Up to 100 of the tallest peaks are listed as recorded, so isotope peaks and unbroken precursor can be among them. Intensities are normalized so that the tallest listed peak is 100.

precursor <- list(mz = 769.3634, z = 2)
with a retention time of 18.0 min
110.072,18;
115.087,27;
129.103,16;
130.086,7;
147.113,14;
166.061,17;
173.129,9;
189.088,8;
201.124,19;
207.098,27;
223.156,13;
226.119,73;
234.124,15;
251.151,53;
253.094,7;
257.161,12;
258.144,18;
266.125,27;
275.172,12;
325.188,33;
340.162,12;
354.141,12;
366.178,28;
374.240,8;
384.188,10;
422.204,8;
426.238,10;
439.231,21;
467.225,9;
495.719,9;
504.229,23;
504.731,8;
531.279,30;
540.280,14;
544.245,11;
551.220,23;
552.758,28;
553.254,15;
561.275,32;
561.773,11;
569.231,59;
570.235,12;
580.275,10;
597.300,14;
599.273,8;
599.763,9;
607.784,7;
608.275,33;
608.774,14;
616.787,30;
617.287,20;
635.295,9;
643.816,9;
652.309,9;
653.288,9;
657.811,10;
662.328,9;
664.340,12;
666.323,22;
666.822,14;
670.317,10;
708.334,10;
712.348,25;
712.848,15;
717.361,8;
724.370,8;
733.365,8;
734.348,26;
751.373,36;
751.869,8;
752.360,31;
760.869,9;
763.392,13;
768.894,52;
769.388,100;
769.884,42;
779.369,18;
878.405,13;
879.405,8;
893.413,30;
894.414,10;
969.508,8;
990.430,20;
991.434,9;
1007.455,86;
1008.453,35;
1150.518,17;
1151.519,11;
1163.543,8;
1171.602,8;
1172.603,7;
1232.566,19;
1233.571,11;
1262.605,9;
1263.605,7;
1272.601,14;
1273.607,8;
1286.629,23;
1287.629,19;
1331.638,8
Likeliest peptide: SEHSQPLNNPQVTS
Estimated probability: 99%
Monoisotopic mass: 1536.7168 Da | Precursor error: -3.0 ppm | Share of listed intensity explained: 44% | Backbone bonds with an ion: 8 of 13 | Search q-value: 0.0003 | Protein: Envelope biogenesis factor ElyC (elyC, A0A6L9JK97) | Organism: Photorhabdus laumondii
Assigned peaks: 110.072 (imm(H)); 189.088 (a2); 207.098 (y2); 325.188 (internal PLN); 340.162 (internal NPQ); 354.141 (b3); 426.238 (internal SQPL); 439.231 (internal PLNN); 495.719 (b9-NH3 2+); 504.229 (b9 2+); 504.731 (b9 2+ isotope); 531.279 (y5); 544.245 (b10-NH3 2+); 551.220 (b5-H2O); 552.758 (b10 2+); 553.254 (b10 2+ isotope); 569.231 (b5); 570.235 (b5 isotope); 607.784 (b11-H2O 2+); 608.275 (b11-NH3 2+); 608.774 (b11-NH3 2+ isotope); 616.787 (b11 2+); 617.287 (b11 2+ isotope); 657.811 (b12-NH3 2+); 664.340 (internal PLNNPQ); 666.323 (b12 2+); 666.822 (b12 2+ isotope); 708.334 (b13-NH3 2+); 751.373 (a7); 779.369 (b7); 893.413 (b8); 894.414 (b8 isotope); 969.508 (y9); 990.430 (b9-NH3); 991.434 (b9-NH3 isotope); 1007.455 (b9); 1008.453 (b9 isotope); 1232.566 (b11); 1233.571 (b11 isotope); 1331.638 (b12)
Further peaks fit a co-eluting peptide: LHDYYKDEVVQK, charge 2, m/z 768.89; its peaks: 147.113 (y1); 251.151 (b2); 275.172 (y2); 366.178 (b3); 374.240 (y3); 1163.543 (b9); 1171.602 (y9); 1262.605 (b10); 1286.629 (y10)

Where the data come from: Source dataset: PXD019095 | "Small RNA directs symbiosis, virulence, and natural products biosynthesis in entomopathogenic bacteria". Sample from Photorhabdus laumondii. Protein digestion was performed with trypsin. The instrument was Q Exactive.